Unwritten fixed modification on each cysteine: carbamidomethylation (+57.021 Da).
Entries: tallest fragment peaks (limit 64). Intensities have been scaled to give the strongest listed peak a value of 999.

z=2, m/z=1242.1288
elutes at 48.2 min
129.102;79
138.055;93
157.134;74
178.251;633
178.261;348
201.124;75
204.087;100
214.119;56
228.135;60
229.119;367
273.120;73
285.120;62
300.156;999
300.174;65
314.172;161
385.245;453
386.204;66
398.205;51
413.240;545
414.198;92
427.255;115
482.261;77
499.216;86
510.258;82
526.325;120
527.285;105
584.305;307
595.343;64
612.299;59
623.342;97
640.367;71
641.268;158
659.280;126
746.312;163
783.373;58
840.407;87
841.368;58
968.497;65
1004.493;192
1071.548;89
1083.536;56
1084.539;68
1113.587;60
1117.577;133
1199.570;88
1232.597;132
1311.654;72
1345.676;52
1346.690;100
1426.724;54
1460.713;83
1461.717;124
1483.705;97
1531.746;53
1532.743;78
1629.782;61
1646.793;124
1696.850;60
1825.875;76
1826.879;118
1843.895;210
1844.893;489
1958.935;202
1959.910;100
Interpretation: VEAIINPTNADIDLKDDLGNTLE
How sure: 99%
Modifications: none; Elemental formula: C106H175N27O41; Calculated mass: 2482.2439 Da; Intensity explained: 50%; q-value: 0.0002; Precursor neutral mass: 2482.243 Da
Fragment ions:
129.102;79 = ?
138.055;93 = ?
157.134;74 = ?
178.251;633 = ?
178.261;348 = ?
201.124;75 = a2
204.087;100 = ?
214.119;56 = ?
228.135;60 = ?
229.119;367 = b2
273.120;73 = int(GNT)
285.120;62 = ?
300.156;999 = b3
300.174;65 = ?
314.172;161 = int(EAI)
385.245;453 = a4
386.204;66 = int(LGNT)
398.205;51 = ?
413.240;545 = b4
414.198;92 = int(NADI)
427.255;115 = int(EAII)
482.261;77 = ?
499.216;86 = int(PTNAD)
510.258;82 = ?
526.325;120 = b5
527.285;105 = ?
584.305;307 = ?
595.343;64 = ?
612.299;59 = int(PTNADI)
623.342;97 = b6-NH3
640.367;71 = b6
641.268;158 = ?
659.280;126 = ?
746.312;163 = ?
783.373;58 = ?
840.407;87 = ?
841.368;58 = ?
968.497;65 = ?
1004.493;192 = y9
1071.548;89 = ?
1083.536;56 = ?
1084.539;68 = ?
1113.587;60 = ?
1117.577;133 = y10
1199.570;88 = ?
1232.597;132 = y11
1311.654;72 = ?
1345.676;52 = y12
1346.690;100 = ?
1426.724;54 = ?
1460.713;83 = y13
1461.717;124 = y13 isotope
1483.705;97 = ?
1531.746;53 = y14
1532.743;78 = y14 isotope
1629.782;61 = ?
1646.793;124 = ?
1696.850;60 = ?
1825.875;76 = y17-H2O
1826.879;118 = y17-NH3
1843.895;210 = y17
1844.893;489 = ?
1958.935;202 = ?
1959.910;100 = ?

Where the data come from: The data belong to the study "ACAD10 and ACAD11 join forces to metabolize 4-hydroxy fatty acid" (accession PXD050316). Source organism: Homo sapiens. Sample details: material: cell lysate affinity pull-down; extract: anti-HA pull-down. Protease: Glu-C. The instrument was Orbitrap Fusion Lumos, and the fragmentation method was HCD.